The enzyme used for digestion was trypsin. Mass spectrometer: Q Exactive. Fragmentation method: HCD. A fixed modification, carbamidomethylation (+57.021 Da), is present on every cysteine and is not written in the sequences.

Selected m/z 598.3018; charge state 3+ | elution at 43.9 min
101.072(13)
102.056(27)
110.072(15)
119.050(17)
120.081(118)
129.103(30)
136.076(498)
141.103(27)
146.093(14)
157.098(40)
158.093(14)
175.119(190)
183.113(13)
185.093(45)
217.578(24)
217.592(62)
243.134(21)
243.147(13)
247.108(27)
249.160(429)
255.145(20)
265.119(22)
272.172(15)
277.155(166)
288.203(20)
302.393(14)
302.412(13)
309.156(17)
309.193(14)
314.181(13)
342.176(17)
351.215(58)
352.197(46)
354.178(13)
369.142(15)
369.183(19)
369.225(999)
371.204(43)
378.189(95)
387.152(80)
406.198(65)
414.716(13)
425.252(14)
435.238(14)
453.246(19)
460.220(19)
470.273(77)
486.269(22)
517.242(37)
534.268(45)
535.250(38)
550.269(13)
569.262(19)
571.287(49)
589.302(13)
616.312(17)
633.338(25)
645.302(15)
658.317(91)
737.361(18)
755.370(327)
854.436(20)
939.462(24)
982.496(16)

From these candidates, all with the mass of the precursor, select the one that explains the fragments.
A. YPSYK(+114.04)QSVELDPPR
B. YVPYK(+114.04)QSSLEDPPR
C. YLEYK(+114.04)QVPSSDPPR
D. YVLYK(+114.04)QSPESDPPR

Option: C; peptide: YLEYK(+114.04)QVPSSDPPR.

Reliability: confident
Annotation: imm. Q (101.072); imm. E (102.056); imm. Y (136.076); int. PS-CO (157.098); y1-NH3 (158.093); y1 (175.119); int. PS (185.093); int. LE (243.134); a2 (249.160); y2-NH3 (255.145); y2 (272.172); b2 (277.155); y3-H2O (351.215); y3-NH3 (352.197); y7-H2O^2 (369.183); y3 (369.225); int. K(+114.04)Q (371.204); y7^2 (378.189); int. PSSD (387.152); b3 (406.198); int. K(+114.04)QV (470.273); int. EYK(+114.04)-H2O (517.242); int. YK(+114.04)Q (534.268); int. EYK(+114.04) (535.250); b4 (569.262); y5 (571.287); int. YK(+114.04)QV (633.338); y6 (658.317); y7-H2O (737.361); y7 (755.370); y8 (854.436); b6 (939.462); y9 (982.496)